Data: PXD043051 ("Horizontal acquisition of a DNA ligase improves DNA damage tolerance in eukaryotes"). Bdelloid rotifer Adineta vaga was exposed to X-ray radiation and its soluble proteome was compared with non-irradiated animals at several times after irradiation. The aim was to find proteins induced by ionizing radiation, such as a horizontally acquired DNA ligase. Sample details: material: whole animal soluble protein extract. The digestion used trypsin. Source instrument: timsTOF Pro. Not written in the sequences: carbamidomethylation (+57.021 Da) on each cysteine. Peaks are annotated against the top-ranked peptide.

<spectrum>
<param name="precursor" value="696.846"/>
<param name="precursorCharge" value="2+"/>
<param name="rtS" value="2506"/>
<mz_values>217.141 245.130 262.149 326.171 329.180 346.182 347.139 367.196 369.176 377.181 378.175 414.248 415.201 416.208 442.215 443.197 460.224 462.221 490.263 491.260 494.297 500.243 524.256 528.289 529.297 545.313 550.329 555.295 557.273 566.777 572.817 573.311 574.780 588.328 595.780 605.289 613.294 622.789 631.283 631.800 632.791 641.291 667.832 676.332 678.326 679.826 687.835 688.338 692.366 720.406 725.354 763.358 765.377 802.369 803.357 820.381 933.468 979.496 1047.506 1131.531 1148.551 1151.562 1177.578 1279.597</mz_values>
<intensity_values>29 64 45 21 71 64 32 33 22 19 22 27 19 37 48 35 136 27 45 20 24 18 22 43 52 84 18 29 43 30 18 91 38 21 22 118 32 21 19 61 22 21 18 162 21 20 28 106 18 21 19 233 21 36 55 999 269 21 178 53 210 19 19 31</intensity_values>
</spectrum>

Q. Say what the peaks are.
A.
a2 217.141
b2 245.130
y2 262.149
int TNL 329.180
b3 346.182
int MTN 347.139
y3 377.181
b4-H2O 442.215
b4-NH3 443.197
b4 460.224
y4 490.263
y10(2+) 524.256
a5 545.313
b5-H2O 555.295
b5 573.311
y11(2+) 574.780
y5 605.289
b6-NH3 613.294
y12-H2O(2+) 631.283
y12-NH3(2+) 631.800
y6 676.332
p-H2O(2+) 687.835
p-NH3(2+) 688.338
y7 763.358
y8-H2O 802.369
y8-NH3 803.357
y8 820.381
y9 933.468
y10 1047.506
b11 1131.531
y11 1148.551
y12 1279.597

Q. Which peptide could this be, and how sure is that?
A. IMTNLGSADIDSR (prob. 99%)